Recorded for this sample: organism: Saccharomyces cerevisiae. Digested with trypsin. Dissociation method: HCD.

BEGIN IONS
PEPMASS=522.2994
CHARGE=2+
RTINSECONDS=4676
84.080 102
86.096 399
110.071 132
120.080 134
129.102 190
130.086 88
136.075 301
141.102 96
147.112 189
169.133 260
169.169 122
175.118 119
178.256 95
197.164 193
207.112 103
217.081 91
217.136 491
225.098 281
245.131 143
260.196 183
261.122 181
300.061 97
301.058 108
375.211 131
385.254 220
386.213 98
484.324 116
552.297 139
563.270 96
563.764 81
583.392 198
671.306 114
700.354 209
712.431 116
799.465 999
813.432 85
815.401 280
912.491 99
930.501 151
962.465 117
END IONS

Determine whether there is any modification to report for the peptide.
No, nothing to report.

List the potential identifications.
- IMSEVVPLR, probability 0.99

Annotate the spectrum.
86.096 → imm. L/I
175.118 → y1
217.081 → internal-SE
217.136 → a2
245.131 → b2
385.254 → y3
484.324 → y4
583.392 → y5
712.431 → y6
799.465 → y7
912.491 → y8-H2O
930.501 → y8

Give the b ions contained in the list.
b2.

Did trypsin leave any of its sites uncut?
No missed cleavages.